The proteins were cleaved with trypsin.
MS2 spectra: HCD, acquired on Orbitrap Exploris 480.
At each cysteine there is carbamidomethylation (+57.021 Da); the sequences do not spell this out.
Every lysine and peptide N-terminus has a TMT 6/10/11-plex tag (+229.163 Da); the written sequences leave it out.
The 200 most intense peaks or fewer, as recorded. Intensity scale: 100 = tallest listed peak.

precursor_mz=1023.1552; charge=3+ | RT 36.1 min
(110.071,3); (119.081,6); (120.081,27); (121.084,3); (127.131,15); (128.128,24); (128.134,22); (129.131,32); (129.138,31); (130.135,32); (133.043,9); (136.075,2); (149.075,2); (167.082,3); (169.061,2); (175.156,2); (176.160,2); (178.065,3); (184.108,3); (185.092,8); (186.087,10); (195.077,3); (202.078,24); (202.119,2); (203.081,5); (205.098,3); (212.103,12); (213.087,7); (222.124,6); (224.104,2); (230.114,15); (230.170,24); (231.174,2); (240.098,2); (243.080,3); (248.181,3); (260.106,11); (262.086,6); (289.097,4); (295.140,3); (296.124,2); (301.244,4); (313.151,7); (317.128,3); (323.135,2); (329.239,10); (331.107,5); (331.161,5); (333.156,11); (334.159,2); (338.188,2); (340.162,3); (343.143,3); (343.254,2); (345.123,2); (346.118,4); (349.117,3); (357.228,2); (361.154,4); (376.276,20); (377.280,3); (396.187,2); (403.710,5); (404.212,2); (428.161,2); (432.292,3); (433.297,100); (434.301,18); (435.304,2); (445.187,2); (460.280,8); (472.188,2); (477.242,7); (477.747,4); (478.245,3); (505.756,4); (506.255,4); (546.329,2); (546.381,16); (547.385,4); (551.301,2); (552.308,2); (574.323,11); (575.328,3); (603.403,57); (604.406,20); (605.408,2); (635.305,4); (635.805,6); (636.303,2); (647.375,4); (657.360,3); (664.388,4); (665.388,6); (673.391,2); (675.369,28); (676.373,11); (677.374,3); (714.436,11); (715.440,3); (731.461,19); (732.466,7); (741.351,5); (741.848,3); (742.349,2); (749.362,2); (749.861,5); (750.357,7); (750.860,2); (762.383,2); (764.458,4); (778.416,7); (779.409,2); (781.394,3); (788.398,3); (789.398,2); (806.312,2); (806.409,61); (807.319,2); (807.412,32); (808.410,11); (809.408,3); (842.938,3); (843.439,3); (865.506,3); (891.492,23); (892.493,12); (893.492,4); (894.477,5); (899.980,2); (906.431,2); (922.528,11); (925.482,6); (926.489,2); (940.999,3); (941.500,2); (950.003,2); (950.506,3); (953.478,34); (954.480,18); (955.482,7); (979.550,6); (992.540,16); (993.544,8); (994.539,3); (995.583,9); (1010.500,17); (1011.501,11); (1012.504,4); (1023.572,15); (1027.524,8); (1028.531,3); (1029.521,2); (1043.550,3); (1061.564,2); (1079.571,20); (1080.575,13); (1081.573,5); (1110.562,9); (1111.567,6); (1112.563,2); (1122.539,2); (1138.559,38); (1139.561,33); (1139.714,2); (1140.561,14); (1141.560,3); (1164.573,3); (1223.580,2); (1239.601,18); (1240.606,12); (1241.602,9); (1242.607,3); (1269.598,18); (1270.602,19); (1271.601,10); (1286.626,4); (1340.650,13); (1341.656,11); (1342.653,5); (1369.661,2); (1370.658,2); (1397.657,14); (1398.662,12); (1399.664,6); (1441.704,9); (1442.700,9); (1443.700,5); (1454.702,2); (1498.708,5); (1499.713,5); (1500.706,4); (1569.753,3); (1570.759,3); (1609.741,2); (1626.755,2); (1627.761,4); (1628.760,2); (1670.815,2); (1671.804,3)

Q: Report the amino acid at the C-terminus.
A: Lysine, K.

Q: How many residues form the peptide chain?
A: 23 amino acid residues.

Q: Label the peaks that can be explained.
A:
y1 +K	376.276
y2 +G	433.297
y3 +I	546.381
y4 +G	603.403
y5 +Q	731.461
y6 +C	891.492
y7 +T	992.540
y8 +S	1079.571
y9 +C	1239.601
y10 +T	1340.650
y11 +T	1441.704
y12 +Q	1569.753
y13 +T	1670.815
b1 +V	329.239
b2 +M	460.280
b3 +N	574.323
b4 +T	675.369
b5 +M	806.409
b6 +F	953.478
b7 +G	1010.500
b8 +Q	1138.559
b9 +M	1269.598
b10 +Q	1397.657
b11 +T	1498.708
b12 +Q	1626.755
y5-NH3	714.436
y8-H2O	1061.564
b4-H2O	657.360
b5-H2O	788.398
b12-NH3	1609.741
a1	301.244
a3	546.329
a4	647.375
a5	778.416
a6	925.482
a8	1110.562
a9	1241.602
a10	1369.661
GQ internal	186.087
QT-CO internal	202.119
FG internal	205.098
QT-H2O internal	212.103
QT internal	230.114
QM internal	260.106
TC internal	262.086
CQ internal	289.097
TQT-H2O internal	313.151
GQM internal	317.128
TCS-H2O internal	331.107
TQT internal	331.161
FGQ internal	333.156
MQT-H2O internal	343.143
CQG internal	346.118
TCS internal	349.117
MQT internal	361.154
GQMQ internal	445.187
F immonium	120.081
C(cam) immonium	133.043
intact tag	230.170
tag reporter	127.131
tag reporter	128.128
tag reporter	128.134
tag reporter	129.131
tag reporter	129.138
tag reporter	130.135
F immonium 13C	121.084
intact tag 13C	231.174
FGQ internal 13C	334.159
y1 13C	377.280
y2 13C	434.301
y2 13C2	435.304
y3 13C	547.385
b3 13C	575.328
y4 13C	604.406
y4 13C2	605.408
b4 13C	676.373
b4 13C2	677.374
y5-NH3 13C	715.440
y5 13C	732.466
b5-H2O 13C	789.398
b5 13C	807.412
b5 13C2	808.410
b5 13C3	809.408
y6 13C	892.493
y6 13C2	893.492
a6 13C	926.489
b6 13C	954.480
b6 13C2	955.482
y7 13C	993.544
y7 13C2	994.539
b7 13C	1011.501
b7 13C2	1012.504
y8 13C	1080.575
y8 13C2	1081.573
a8 13C	1111.567
a8 13C2	1112.563
b8 13C	1139.561
b8 13C2	1140.561
b8 13C3	1141.560
y9 13C	1240.606
a9 13C	1242.607
b9 13C	1270.602
b9 13C2	1271.601
y10 13C	1341.656
y10 13C2	1342.653
a10 13C	1370.658
b10 13C	1398.662
b10 13C2	1399.664
y11 13C	1442.700
y11 13C2	1443.700
b11 13C	1499.713
b11 13C2	1500.706
y12 13C	1570.759
b12 13C	1627.761
b12 13C2	1628.760
y13 13C	1671.804

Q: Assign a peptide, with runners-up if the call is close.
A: VMNTMFGQMQTQTTCSTCQGIGK [confident, 99%]

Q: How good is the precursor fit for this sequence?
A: Using the theoretical m/z of 1023.1563, one obtains an error of -1.1 ppm.

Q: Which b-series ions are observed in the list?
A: b1, b2, b3, b4, b5, b6, b7, b8, b9, b10, b11 and b12.

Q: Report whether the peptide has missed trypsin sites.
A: It has none.

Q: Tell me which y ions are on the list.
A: y1, y2, y3, y4, y5, y6, y7, y8, y9, y10, y11, y12 and y13.